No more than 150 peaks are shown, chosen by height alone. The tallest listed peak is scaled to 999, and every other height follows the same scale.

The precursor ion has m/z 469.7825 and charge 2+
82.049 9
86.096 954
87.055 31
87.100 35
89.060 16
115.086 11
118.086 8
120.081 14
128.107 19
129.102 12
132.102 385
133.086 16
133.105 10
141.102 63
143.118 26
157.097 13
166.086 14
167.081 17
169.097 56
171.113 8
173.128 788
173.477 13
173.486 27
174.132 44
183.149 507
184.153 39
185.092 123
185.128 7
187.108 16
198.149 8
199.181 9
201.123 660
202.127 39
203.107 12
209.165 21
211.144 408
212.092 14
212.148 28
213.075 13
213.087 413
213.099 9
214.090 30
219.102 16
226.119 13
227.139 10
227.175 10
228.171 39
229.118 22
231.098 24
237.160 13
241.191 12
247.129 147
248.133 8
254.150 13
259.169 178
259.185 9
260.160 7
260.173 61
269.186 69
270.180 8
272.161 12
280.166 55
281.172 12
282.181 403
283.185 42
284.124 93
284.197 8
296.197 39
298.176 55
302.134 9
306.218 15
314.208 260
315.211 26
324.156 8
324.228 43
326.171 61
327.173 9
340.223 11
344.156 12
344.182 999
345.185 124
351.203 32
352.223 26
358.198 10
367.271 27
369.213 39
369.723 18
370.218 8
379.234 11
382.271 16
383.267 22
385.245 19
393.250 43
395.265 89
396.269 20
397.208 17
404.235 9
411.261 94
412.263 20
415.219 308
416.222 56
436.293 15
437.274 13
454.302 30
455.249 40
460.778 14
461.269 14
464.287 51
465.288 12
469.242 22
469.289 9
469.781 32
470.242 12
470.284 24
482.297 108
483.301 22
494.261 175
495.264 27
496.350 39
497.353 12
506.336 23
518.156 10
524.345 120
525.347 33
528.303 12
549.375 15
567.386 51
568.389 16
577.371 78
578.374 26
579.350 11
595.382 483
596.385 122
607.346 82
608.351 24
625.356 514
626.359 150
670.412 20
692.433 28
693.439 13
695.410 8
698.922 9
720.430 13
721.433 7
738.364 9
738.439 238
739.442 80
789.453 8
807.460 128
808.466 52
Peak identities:
132.102,y1
247.129,y2
344.182,y3
415.219,y4
528.303,y5
625.356,y6
738.439,y7
201.123,b2
314.208,b3
411.261,b4
524.345,b5
595.382,b6
692.433,b7
807.460,b8
229.118,y2-H2O
326.171,y3-H2O
397.208,y4-H2O
607.346,y6-H2O
720.430,y7-H2O
296.197,b3-H2O
393.250,b4-H2O
506.336,b5-H2O
577.371,b6-H2O
789.453,b8-H2O
173.128,a2
383.267,a4
496.350,a5
567.386,a6
460.778,precursor-H2O(2+)
461.269,precursor-NH3(2+)
469.781,precursor(2+)
141.102,internal AP-CO
169.097,internal AP
183.149,internal LP-CO
185.092,internal PD-CO
185.128,internal IA
199.181,internal LL-CO
211.144,internal LP
213.087,internal PD
227.175,internal LL
282.181,internal PIA
284.124,internal APD
324.228,internal LLP
379.234,internal PIAP
395.265,internal LPIA
494.261,internal PIAPD
86.096,L/I immonium
87.100,L/I immonium+i
133.105,y1+i
174.132,a2+i
184.153,internal LP-CO+i
202.127,b2+i
212.148,internal LP+i
214.090,internal PD+i
248.133,y2+i
283.185,internal PIA+i
315.211,b3+i
327.173,y3-H2O+i
345.185,y3+i
396.269,internal LPIA+i
412.263,b4+i
416.222,y4+i
470.284,precursor(2+)+i
495.264,internal PIAPD+i
497.353,a5+i
525.347,b5+i
568.389,a6+i
578.374,b6-H2O+i
596.385,b6+i
608.351,y6-H2O+i
626.359,y6+i
693.439,b7+i
721.433,y7-H2O+i
739.442,y7+i
808.466,b8+i
Top candidate: SLLPIAPDL [99%]
PTMs: none | Calculated monoisotopic mass: 937.5484 Da | Explained intensity: 86% | Bonds covered: 7 of 8 | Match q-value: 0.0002 | Taxon: Homo sapiens | Order taken from the database: S1-L2

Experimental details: The biological source of the sample is Homo sapiens. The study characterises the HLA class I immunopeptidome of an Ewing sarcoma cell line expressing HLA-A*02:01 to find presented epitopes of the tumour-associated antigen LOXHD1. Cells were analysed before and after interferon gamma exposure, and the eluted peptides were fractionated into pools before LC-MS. The sample: run type: fraction series; strain: SK-N-MC expressing HLA-A*02:01; material: cells; health: Ewing sarcoma; treatment: interferon gamma; dose: 100 IU/mL; time: 24 h; extract: HLA class I peptides (bb7.2 immunoprecipitation); fraction: 4. No protease digestion was performed before the peptides were measured. Measured on Orbitrap Fusion (HCD).